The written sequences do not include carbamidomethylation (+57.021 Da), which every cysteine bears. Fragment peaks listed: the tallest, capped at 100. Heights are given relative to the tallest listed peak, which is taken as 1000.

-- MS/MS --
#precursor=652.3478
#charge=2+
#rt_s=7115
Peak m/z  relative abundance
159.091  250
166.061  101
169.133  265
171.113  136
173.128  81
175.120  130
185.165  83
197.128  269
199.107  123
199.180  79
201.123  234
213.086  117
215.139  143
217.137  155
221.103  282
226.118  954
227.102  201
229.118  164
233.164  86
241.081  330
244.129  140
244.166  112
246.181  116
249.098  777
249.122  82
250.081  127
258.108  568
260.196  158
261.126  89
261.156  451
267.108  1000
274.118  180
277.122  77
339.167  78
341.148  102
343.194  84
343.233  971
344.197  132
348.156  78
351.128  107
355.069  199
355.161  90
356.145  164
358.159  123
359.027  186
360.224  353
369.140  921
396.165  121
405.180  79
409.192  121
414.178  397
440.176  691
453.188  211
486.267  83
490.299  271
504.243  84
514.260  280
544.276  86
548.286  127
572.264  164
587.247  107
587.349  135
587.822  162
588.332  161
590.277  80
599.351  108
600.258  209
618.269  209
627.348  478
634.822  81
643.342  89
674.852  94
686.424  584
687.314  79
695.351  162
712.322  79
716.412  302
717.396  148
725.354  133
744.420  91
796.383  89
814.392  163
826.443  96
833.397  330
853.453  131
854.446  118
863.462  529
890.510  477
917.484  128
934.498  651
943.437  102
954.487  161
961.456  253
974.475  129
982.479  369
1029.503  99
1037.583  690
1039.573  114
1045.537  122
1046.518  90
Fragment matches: 267.108 -> b2, 343.233 -> y3, 249.098 -> b2-H2O, 1037.583 -> y9, 686.424 -> y6, 890.510 -> y8, 414.178 -> b3, 490.299 -> y4, 961.456 -> b8, 453.188 -> b4-H2O, 600.258 -> b5-H2O, 618.269 -> b5, 814.392 -> b7, 587.822 -> y10++, 344.197 -> FPV internal, 358.159 -> b6++, 396.165 -> b3-H2O, 246.181 -> y2, 943.437 -> b8-H2O, 796.383 -> b7-H2O, 643.342 -> precursor-H2O++
Interpretation: EHFGFPVFPVK
Reliability: high, 99%
Next best: none found
Mods: none | Elemental formula: C66H90N14O14 | Theoretical neutral mass: 1302.6761 Da | Explained intensity: 31% | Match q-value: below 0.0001 | Residues whose order the peaks leave open: G4-F5, V10-K11

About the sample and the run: The sample is from Aquifex aeolicus. Recorded for this sample: strain: VF5; material: cells; medium: SME mineral medium with thiosulfate under H2/CO2; time: late exponential phase; extract: total protein extract (5% SDS), S-Trap digestion. Enzyme used for proteolysis: trypsin. MS instrument: Q Exactive | fragmentation: HCD.